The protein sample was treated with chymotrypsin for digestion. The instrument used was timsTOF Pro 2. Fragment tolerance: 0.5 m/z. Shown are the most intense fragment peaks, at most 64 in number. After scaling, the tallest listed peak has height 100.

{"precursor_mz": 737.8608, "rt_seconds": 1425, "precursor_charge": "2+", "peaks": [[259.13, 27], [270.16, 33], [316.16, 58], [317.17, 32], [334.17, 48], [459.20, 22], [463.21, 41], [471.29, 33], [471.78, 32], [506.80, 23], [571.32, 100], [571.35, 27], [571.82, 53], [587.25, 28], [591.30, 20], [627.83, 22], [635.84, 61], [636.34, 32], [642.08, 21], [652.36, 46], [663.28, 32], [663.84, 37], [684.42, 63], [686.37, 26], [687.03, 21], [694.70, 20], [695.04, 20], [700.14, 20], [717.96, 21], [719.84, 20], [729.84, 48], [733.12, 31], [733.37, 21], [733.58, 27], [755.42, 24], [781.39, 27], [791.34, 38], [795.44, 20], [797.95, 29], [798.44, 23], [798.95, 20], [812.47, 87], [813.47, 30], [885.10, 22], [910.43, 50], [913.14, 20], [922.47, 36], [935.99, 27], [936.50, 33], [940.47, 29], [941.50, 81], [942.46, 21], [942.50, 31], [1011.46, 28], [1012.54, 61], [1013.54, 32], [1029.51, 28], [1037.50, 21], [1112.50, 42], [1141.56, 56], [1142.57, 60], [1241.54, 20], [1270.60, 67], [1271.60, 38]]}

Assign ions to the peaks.
b6 at 571.32, b8 at 812.47, b9 at 941.50, b12 at 1270.60, b7 at 684.42, b12++ or y11-H2O++ at 635.84, b10 at 1012.54, b11 at 1141.56, y2 at 334.17, y3 at 463.21, b12 isotope at 1271.60, y6 at 791.34, b9++ at 471.29, b10 isotope at 1013.54, y5 at 663.28, b8 isotope at 813.47, b10++ at 506.80, b9 isotope at 942.46, b8-NH3 at 795.44

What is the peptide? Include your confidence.
SVAAKNLQEAEEW
How sure: firm, 99%
Next best: none close

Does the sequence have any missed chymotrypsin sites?
Number missed: 1, directly after L7.

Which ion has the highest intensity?
Assignment for m/z 571.32: b6, i.e. the first 6 residues (SVAAKN), charge 1+.

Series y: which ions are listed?
y2, y3, y5 and y6.

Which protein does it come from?
Vimentin (VIM, P08670), residues 278 to 290.